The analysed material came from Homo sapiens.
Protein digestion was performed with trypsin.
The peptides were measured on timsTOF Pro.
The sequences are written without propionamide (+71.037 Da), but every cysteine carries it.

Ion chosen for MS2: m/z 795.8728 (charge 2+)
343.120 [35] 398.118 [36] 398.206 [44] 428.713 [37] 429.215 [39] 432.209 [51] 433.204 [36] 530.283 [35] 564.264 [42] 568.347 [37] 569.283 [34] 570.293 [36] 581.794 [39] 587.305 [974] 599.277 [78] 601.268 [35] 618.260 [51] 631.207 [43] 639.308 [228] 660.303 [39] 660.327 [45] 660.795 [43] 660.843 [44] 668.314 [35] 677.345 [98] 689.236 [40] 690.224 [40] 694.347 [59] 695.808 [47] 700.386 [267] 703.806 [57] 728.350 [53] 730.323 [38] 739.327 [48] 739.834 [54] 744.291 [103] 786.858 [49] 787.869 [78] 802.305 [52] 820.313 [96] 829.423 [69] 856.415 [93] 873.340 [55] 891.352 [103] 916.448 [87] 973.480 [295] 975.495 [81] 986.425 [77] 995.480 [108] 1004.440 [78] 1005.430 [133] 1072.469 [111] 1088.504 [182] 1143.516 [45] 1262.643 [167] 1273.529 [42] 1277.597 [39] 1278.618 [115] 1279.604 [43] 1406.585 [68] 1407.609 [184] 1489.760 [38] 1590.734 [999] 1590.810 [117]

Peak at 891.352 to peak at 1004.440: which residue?
The two peaks differ by 113.088; this matches leucine or isoleucine (L/I), residue mass 113.084.

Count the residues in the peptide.
Its length is 15 residues.

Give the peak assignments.
587.305: y5, 700.386: y6, 829.423: y7, 916.448: y8, 973.480: y9, 1088.504: y10, 660.303: y12++, 1406.585: y13, 703.806: y13++, 739.327: y14++, 618.260: b6, 891.352: b9, 1004.440: b10, 569.283: y5-H2O, 730.323: y14-H2O++, 744.291: b8-H2O, 873.340: b9-H2O, 986.425: b10-H2O, 786.858: prec-H2O++, 1590.734: prec, 739.834: y14++ iso1

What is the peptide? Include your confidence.
* LASGCDGSEIPDEVK, 99%